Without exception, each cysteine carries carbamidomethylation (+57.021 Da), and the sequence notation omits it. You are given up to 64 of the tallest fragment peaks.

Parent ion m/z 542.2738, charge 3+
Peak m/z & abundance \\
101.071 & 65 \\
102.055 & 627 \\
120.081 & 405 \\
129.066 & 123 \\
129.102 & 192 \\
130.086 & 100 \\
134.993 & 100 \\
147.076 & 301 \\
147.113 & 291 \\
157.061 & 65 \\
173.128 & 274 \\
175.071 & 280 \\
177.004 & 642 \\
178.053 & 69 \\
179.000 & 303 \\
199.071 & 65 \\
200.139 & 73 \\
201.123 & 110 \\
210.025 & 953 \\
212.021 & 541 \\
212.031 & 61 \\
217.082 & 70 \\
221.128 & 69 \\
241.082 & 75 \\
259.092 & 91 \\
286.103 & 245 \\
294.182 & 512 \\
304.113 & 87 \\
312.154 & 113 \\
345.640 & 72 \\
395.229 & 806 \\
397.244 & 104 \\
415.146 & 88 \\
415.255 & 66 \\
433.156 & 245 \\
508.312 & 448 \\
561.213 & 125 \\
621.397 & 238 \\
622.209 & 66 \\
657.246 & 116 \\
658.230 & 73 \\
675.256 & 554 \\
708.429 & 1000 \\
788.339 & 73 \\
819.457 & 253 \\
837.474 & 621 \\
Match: SSEEQNLESLITFK
How sure: near certain
Precursor error: +0.2 ppm
From protein: Nestin (Nes, Q6P5H2)
Protein positions: 644-657
Taxon: Mus musculus
Residues the ladder does not order: none
Fragment ions: Q immonium at 101.071; E immonium at 102.055; F immonium at 120.081; y_1-H2O at 129.102; y_1-NH3 at 130.086; a_2 at 147.076; y_1 at 147.113; b_2-H2O at 157.061; internal SL-CO at 173.128; b_2 at 175.071; internal SE-H2O at 199.071; internal SL at 201.123; internal SE at 217.082; internal EE-H2O at 241.082; internal EE at 259.092; b_3-H2O at 286.103; y_2 at 294.182; b_3 at 304.113; y_3 at 395.229; b_4-H2O at 415.146; internal SLIT at 415.255; b_4 at 433.156; y_4 at 508.312; b_5 at 561.213; y_5 at 621.397; b_6-H2O at 657.246; b_6-NH3 at 658.230; b_6 at 675.256; y_6 at 708.429; b_7 at 788.339; y_7-H2O at 819.457; y_7 at 837.474

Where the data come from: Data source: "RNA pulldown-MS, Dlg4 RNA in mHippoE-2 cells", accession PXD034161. Material from Mus musculus was analysed. Sample conditions: strain: mHippoE-2; material: hippocampal cell line lysate; extract: RNA pulldown, streptavidin-agarose, biotin elution. Proteolysis was carried out with trypsin. The mass spectrometer was Q Exactive HF.